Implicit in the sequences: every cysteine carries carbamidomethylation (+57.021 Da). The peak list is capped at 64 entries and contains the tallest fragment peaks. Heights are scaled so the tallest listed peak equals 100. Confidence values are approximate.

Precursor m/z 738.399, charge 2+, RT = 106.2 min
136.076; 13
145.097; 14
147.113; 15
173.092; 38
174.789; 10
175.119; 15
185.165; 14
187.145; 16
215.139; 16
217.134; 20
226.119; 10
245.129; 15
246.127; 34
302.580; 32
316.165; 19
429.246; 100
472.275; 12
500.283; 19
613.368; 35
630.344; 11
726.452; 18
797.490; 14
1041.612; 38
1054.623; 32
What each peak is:
* 147.113 = y1+ +K
* 429.246 = y4+ +PGQ
* 500.283 = y5+ +A
* 613.368 = y6+ +L
* 726.452 = y7+ +I
* 797.490 = y8+ +A
* 1041.612 = y10+ +PF
* 173.092 = b2+ +AT
* 145.097 = a2+
* 217.134 = int(PF-CO)
* 226.119 = int(APG)
* 245.129 = int(PF)
* 316.165 = int(PFA)
Shortlist:
1. ATFDPFAILAPGQK, very high
Modifications: none
Share of listed intensity explained: 63%
Cleavages seen: 8 of 13
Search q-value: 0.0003
Source protein: cytokinin dehydrogenase (KK1_008104, A0A151U7W7)
Observed mass: 1474.783 Da
Order taken from the database: A1-T2, F3-D4, P5-F6, P11-Q13

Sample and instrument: Organism of origin: Cajanus cajan. Experimental condition: material: leaf. The protease used was trypsin. MS instrument: Q Exactive HF.